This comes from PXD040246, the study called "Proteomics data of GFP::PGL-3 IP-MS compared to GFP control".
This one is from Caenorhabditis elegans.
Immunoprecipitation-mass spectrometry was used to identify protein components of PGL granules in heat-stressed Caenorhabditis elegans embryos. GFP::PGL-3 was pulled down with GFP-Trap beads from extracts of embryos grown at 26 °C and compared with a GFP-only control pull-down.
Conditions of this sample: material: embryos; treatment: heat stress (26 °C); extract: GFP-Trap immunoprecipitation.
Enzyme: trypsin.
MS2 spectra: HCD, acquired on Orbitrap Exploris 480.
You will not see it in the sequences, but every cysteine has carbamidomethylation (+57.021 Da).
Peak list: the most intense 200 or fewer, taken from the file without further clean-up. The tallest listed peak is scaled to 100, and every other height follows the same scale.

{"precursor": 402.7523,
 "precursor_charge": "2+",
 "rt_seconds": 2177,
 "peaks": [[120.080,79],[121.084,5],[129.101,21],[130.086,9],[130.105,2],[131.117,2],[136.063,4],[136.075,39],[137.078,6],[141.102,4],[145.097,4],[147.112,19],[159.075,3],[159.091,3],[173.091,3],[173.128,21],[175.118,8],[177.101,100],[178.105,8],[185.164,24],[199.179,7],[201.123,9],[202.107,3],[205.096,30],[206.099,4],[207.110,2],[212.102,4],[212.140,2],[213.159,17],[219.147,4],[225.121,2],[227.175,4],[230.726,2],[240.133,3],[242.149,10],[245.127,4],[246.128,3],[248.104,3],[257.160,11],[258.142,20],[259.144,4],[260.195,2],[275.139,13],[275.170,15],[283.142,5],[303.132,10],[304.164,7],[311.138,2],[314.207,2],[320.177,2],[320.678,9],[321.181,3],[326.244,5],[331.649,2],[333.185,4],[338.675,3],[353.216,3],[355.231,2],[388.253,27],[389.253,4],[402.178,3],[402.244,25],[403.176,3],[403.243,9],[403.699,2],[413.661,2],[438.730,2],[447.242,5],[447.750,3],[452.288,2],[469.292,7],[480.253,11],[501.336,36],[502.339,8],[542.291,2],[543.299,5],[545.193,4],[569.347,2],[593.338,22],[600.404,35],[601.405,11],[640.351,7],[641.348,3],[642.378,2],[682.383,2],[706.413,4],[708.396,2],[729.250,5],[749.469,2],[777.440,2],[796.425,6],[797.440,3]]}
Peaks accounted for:
m/z 147.112: y1
m/z 275.170: y2
m/z 388.253: y3
m/z 501.336: y4
m/z 600.404: y5
m/z 205.096: b2
m/z 304.164: b3
m/z 129.101: y1-H2O
m/z 130.086: y1-NH3
m/z 257.160: y2-H2O
m/z 258.142: y2-NH3
m/z 177.101: a2
m/z 185.164: internal-VI-CO
m/z 199.179: internal-IL-CO
m/z 213.159: internal-VI
m/z 227.175: internal-IL
m/z 242.149: internal-LQ
m/z 326.244: internal-VIL
m/z 355.231: internal-ILQ
m/z 120.080: imm F
m/z 121.084: imm F M+1
m/z 130.105: y1-H2O M+1
m/z 178.105: a2 M+1
m/z 206.099: b2 M+1
m/z 259.144: y2-NH3 M+1
m/z 389.253: y3 M+1
m/z 502.339: y4 M+1
m/z 601.405: y5 M+1
Sequence: GFVILQK (0.95)
Modifications: none; Chemical formula: C39H65N9O9; Monoisotopic mass: 803.4905 Da; Intensity explained: 60%; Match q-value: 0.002; Organism: Caenorhabditis elegans; Measured neutral mass: 803.490 Da